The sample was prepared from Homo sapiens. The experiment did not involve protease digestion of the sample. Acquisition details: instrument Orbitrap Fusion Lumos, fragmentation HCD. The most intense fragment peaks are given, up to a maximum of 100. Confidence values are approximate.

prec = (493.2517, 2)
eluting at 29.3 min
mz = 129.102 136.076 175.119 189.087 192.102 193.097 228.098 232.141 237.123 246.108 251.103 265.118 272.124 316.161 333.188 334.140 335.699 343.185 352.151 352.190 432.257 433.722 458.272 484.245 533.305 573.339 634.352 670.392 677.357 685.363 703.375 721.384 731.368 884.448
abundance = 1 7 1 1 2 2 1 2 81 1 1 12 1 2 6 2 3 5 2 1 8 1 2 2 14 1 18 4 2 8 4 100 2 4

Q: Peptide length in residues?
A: It has 9 residues.

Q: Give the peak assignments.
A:
* 175.12 = y1
* 232.14 = y2
* 333.19 = y3
* 432.26 = y4
* 533.31 = y5
* 634.35 = y6
* 721.38 = y7
* 884.45 = y8
* 265.12 = b2
* 352.15 = b3
* 316.16 = y3-NH3
* 703.38 = y7-H2O
* 352.19 = y7-H2O++
* 433.72 = y8-H2O++
* 334.14 = b3-H2O
* 237.12 = a2
* 484.25 = precursor-H2O++
* 189.09 = internal-ST
* 251.10 = internal-YS
* 136.08 = Imm-Y

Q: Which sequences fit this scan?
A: TYSTTVTGR
Probability correct: 0.99